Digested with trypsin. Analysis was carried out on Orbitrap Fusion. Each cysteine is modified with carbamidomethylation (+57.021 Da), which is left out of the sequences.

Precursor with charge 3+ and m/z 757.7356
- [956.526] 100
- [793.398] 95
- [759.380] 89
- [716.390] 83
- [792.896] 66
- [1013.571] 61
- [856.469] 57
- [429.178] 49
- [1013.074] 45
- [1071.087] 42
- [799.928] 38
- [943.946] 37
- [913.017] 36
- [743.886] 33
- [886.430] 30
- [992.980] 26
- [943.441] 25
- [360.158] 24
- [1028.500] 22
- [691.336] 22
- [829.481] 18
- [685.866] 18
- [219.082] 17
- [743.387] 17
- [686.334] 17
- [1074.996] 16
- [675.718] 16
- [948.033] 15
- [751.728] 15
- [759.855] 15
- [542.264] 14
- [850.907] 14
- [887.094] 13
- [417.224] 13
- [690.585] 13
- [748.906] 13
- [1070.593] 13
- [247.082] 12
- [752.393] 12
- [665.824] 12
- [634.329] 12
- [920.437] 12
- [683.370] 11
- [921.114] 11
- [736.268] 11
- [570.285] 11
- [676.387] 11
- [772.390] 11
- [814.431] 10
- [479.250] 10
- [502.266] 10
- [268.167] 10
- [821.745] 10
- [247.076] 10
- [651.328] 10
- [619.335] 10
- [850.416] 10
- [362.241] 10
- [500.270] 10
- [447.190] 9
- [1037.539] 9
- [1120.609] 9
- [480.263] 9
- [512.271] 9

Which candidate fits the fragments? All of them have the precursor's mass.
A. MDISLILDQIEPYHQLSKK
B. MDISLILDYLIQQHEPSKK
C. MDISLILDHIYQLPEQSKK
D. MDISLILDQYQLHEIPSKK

Select C (MDISLILDHIYQLPEQSKK). How many b and y ions does each candidate match? 12 for A, 12 for B, 16 for C and 13 for D.

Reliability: almost certain
Assigned peaks: 219.082 = a2, 247.076 = b2, 360.158 = b3, 362.241 = y3, 429.178 = b4-H2O, 447.190 = b4, 502.266 = internal YQLP, 542.264 = b5-H2O, 570.285 = internal PEQSK, 619.335 = y5, 675.718 = y17^3+, 685.866 = y11^2+, 716.390 = y6, 743.387 = y12^2+, 751.728 = parent-H2O^3+, 799.928 = y13^2+, 829.481 = y7, 856.469 = y14^2+, 913.017 = y15^2+, 948.033 = y16-NH3^2+, 956.526 = y16^2+, 1013.074 = y17^2+, 1013.571 = y17^2+ isotope, 1070.593 = y18^2+, 1120.609 = y9